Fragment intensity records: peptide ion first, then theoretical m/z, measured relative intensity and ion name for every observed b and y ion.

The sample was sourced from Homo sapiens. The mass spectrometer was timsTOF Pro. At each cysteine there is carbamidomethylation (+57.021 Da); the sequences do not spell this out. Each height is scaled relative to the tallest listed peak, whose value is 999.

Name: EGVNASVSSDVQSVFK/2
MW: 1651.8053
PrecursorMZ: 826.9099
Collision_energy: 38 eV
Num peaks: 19
286.140 999 b3
393.250 476 y3
400.183 597 b4
471.220 483 b5
480.282 329 y4
558.252 422 b6
608.340 375 y5
657.320 255 b7
707.409 623 y6
744.352 416 b8
822.436 329 y7
909.468 469 y8
946.411 436 b10
996.500 804 y9
1095.568 295 y10
1173.538 583 b12
1182.600 530 y11
1253.637 74 y12
1367.680 503 y13

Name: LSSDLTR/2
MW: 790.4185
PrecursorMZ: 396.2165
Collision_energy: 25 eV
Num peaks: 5
276.167 363 y2
389.251 818 y3
504.278 268 y4
591.310 956 y5
678.342 999 y6

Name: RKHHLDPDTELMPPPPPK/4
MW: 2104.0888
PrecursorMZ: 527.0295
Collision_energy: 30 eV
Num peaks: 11
244.166 607 y2
341.218 337 y3
394.220 999 b6++
438.271 325 y4
500.260 693 b8++
535.324 496 y5
615.305 741 b10++
632.377 386 y6
671.847 484 b11++
672.405 165 b5
787.432 135 b6